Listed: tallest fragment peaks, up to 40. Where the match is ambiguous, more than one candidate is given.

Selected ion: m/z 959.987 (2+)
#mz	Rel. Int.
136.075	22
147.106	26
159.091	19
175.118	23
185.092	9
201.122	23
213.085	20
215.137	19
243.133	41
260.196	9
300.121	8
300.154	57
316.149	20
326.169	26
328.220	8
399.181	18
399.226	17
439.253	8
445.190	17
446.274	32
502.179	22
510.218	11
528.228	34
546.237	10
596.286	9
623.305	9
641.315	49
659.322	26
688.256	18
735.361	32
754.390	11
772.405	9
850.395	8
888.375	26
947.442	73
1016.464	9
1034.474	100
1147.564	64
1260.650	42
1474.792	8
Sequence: SDLETLLLSPDSSDWIK
Confidence: 98%
PTMs: none
Calculated mass: 1917.9571 Da
Explained intensity: 73%
Cleavages seen: 11 of 16
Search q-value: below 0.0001
Protein: tRNA-dihydrouridine(47) synthase [NAD(P)(+)] (PHATRDRAFT_13664, B7G230)
Order not shown by the fragments: S1-L3, S12-D14, I16-K17
Peak annotations:
| m/z | ion |
|---|---|
| 159.091 | immonium W |
| 185.092 | SP internal |
| 201.122 | LS internal |
| 213.085 | PD internal |
| 215.137 | TL internal |
| 243.133 | LE internal |
| 260.196 | y_2 |
| 316.149 | b_3 |
| 328.220 | TLL internal |
| 445.190 | b_4 |
| 446.274 | y_3 |
| 502.179 | PDSSD internal |
| 528.228 | b_5-H2O |
| 546.237 | b_5 |
| 641.315 | b_6-H2O |
| 659.322 | b_6 |
| 688.256 | PDSSDW internal |
| 735.361 | y_6 |
| 754.390 | b_7-H2O |
| 772.405 | b_7 |
| 850.395 | y_7 |
| 947.442 | y_8 |
| 1016.464 | y_9-H2O |
| 1034.474 | y_9 |
| 1147.564 | y_10 |
| 1260.650 | y_11 |

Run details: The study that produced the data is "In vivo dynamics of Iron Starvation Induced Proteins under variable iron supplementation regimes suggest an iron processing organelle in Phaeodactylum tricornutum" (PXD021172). Source organism: Phaeodactylum tricornutum. Sample conditions: material: cells. The peptides result from digestion with trypsin. Instrument: Q Exactive Plus.